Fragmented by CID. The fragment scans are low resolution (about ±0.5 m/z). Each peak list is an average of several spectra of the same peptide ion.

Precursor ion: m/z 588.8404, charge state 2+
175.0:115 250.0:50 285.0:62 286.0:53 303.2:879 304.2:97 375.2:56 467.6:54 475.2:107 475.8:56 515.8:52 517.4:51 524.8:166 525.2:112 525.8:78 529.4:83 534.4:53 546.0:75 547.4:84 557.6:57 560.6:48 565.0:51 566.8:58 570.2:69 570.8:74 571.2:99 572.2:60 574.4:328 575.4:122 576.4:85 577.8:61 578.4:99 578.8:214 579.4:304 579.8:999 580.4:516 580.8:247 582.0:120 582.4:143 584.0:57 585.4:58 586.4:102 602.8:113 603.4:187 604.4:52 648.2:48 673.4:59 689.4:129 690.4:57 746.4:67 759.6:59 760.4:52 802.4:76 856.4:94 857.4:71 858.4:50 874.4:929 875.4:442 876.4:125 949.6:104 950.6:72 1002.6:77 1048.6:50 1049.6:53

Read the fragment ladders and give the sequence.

Since the precursor at m/z 588.8404 has charge 2+, its neutral mass is 1175.666 Da.

y series from the C-terminal end, starting value H2O + H+ (19.018):
y1 175.0: +156.0 = R
y2 303.2: +128.2 = K/Q
y4 517.4: +214.2 = possibly D + V, or L/I + T (order not shown)
y5 574.4: +57.0 = G
y6 689.4: +115.0 = D
y7 802.4: +113.0 = L/I
y8 949.6: +147.2 = F
y9 1048.6: +99.0 = V
Interval from the last y ion to the full peptide (MH+): 128.1 = K/Q

b ladder, read from the N-terminal end, beginning with a proton (1.007):
b 375.2: +374.2 = an open gap
b 603.4: +228.2 = possibly D + L/I, or E + V, or M + P, or N + N (order not shown)
b 759.6: +156.2 = possibly R, or G + V (order not shown)
b 874.4: +114.8 = D
b 1002.6: +128.2 = K/Q
MH+ - H2O - last b ion: 156.1 = R

From b 759.6, y 517.4 and the neutral mass: 99.3 = V

The peptide in the match is KVFLDGVDKR, at 1175.666 Da by calculation. Caveat: nothing in these steps tells L from I or K from Q.

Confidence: secure
Ions assigned: y1 at 175.0, y2 at 303.2, b3 at 375.2, y8++ at 475.2, y4 at 517.4, y9++ at 524.8, y5 at 574.4, y5 13C at 575.4, prec-H2O++ at 579.8, b5-H2O at 585.4, b5-NH3 at 586.4, b5 at 603.4, b5 13C at 604.4, y6 at 689.4, y6 13C at 690.4, b7 at 759.6, y7 at 802.4, b8-H2O at 856.4, b8 at 874.4, b8 13C at 875.4, y8 at 949.6, y8 13C at 950.6, b9 at 1002.6, y9 at 1048.6